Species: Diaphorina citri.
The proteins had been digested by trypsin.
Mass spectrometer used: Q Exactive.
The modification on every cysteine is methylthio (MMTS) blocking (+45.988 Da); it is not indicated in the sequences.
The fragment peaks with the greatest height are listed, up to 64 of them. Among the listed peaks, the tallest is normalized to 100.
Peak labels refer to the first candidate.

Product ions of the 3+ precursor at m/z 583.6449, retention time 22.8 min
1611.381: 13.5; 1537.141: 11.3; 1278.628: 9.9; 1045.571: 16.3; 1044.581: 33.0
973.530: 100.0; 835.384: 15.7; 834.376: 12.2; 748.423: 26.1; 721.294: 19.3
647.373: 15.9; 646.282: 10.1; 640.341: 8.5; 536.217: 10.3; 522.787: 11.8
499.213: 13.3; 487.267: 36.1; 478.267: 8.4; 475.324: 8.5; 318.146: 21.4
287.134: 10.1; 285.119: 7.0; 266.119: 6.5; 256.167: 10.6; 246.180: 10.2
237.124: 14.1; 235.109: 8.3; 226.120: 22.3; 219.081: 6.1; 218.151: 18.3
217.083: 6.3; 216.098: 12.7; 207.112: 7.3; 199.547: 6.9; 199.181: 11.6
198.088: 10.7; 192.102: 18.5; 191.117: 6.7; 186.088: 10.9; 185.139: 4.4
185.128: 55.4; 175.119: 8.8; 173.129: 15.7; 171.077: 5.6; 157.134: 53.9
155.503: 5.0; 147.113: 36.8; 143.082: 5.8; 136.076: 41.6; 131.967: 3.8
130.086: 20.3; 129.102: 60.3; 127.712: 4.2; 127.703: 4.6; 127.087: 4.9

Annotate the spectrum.
- y1-H2O, 129.102
- y1-NH3, 130.086
- internal AA, 143.082
- y1, 147.113
- a2, 157.134
- b2, 185.128
- internal AN, 186.088
- internal NT-H2O, 198.088
- internal SF-CO, 207.112
- internal NT, 216.098
- internal PQ, 226.120
- internal SF, 235.109
- y2, 246.180
- b3, 256.167
- internal ANT, 287.134
- y4, 475.324
- y9-H2O²⁺, 478.267
- y9²⁺, 487.267
- internal PQTGD, 499.213
- y10²⁺, 522.787
- y6, 647.373
- y7, 748.423
- y9, 973.530
- y10, 1044.581

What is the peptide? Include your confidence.
- LAANTSFAPQTGDKTVK, near certain, 99%

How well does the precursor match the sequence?
Computed m/z 583.6441, giving +1.4 ppm error.

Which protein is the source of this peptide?
Voltage-dependent anion-selective channel-like (LOC103520845, A0A1S4EPN2), residues 95 to 111 (other genes whose proteins hold it: 1).

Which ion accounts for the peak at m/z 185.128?
The peak at m/z 185.128 comes from b2, that is, the first 2 residues (LA), charge 1+.